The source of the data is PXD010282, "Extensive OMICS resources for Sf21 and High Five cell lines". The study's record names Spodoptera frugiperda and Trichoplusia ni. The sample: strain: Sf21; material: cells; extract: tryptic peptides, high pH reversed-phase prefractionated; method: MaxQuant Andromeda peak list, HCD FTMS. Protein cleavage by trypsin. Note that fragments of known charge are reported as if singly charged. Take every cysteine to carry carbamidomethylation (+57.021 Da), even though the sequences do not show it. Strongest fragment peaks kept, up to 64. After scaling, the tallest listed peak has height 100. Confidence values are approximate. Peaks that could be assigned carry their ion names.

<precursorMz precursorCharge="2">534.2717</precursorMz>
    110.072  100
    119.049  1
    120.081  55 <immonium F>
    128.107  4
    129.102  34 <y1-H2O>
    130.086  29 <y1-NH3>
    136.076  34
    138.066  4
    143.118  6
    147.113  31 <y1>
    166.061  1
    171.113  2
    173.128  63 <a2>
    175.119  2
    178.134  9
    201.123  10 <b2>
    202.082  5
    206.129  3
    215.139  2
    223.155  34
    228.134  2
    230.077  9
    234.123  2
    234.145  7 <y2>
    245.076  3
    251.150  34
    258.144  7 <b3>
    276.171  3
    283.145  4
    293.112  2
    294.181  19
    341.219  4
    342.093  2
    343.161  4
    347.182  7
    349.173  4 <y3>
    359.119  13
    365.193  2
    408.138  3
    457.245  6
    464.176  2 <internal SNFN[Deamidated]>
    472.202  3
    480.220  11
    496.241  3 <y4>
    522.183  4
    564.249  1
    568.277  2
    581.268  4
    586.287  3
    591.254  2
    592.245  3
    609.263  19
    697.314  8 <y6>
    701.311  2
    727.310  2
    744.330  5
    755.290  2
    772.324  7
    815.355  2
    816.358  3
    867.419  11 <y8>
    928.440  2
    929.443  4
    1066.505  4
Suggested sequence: SIGISNFN[Deamidated]SK 0.98
Modified residues: deamidation on N8; Elemental formula: C46H74N12O17; Theoretical neutral mass: 1066.5295 Da; Precursor error: -0.6 ppm; Matched intensity: 39%; Bond coverage: 7 of 9; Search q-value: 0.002; Residues whose order the peaks leave open: S1-I2, S5-N6